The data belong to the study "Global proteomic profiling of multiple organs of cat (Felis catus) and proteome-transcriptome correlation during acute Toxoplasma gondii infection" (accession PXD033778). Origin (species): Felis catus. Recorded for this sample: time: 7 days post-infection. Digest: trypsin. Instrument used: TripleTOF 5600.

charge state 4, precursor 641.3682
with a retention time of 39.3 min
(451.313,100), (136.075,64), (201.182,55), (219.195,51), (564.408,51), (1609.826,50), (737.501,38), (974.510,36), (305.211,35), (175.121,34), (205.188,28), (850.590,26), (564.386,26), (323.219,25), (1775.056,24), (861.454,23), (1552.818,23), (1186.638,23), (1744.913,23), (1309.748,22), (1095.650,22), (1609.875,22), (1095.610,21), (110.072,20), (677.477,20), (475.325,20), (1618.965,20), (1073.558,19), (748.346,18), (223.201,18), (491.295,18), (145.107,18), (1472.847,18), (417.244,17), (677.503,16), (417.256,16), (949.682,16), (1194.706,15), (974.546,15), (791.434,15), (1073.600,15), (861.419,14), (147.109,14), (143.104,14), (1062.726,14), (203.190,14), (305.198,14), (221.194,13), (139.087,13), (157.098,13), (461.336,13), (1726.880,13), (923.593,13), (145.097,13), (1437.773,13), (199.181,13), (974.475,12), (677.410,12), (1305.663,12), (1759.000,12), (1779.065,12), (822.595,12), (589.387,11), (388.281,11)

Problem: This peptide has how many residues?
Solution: Its length is 14 residues.

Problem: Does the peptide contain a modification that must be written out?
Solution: Yes, an iTRAQ 8-plex tag on the N-terminus, an iTRAQ 8-plex tag on K2 and an iTRAQ 8-plex tag on K14.

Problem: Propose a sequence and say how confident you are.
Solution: (itraq8)-WK(itraq8)GDVDQDGYLLLK(itraq8)
Posterior probability: 99%

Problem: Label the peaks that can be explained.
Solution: 451.313 y1 | 564.408 y2 | 677.477 y3 | 491.295 b1 | 923.593 b2 | 1095.650 b4 | 1194.706 b5 | 1309.748 b6 | 1437.773 b7 | 1552.818 b8 | 1609.826 b9 | 136.075 immonium Y | 305.211 cleaved tag

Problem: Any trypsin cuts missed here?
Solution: 1 (after K2).

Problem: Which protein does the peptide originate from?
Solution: WDFY family member 4 (WDFY4, A0ABI7WG71), residues 129 to 142.

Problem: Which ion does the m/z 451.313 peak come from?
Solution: What appears at m/z 451.313 is y1, namely the last residue (K), charge 1+.

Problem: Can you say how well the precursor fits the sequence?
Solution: The computed m/z is 641.3728; the error is therefore -7.2 ppm.